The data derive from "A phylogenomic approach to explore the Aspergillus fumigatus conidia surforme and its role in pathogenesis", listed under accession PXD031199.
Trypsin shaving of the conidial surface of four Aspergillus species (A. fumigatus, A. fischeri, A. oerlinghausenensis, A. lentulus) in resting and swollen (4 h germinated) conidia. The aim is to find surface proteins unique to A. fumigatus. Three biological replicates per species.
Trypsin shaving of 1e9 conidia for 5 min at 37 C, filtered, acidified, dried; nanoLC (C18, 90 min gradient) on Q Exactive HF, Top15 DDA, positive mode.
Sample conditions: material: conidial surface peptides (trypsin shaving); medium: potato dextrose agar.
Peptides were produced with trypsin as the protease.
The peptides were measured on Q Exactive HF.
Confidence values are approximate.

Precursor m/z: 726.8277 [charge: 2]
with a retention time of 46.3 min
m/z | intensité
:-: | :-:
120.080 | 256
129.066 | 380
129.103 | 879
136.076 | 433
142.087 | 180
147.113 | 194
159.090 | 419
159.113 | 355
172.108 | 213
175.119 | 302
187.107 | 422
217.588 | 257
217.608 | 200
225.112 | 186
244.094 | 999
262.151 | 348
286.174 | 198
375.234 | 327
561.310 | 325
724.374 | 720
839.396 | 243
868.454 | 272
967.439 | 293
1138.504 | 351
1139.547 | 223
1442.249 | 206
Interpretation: AGDAGNGADYWISR
How sure: firm
Modifications: none
Calculated monoisotopic mass: 1451.6430 Da
Precursor mass error: -1.5 ppm
Matched intensity: 49%
Backbone bonds with an ion: 8 of 13
Protein match: N-acetylglucosaminylphosphatidylinositol deacetylase (AFUA_8G00630, Q4WB08)
Observed mass: 1451.641 Da
Specificity: one end was not made by the enzyme
Residues whose order the peaks leave open: A1-G2, A4-A8
What each peak is: 129.07 = b2, 136.08 = Imm-Y, 159.09 = Imm-W, 175.12 = y1, 244.09 = b3, 262.15 = y2, 375.23 = y3, 561.31 = y4, 724.37 = y5, 839.40 = y6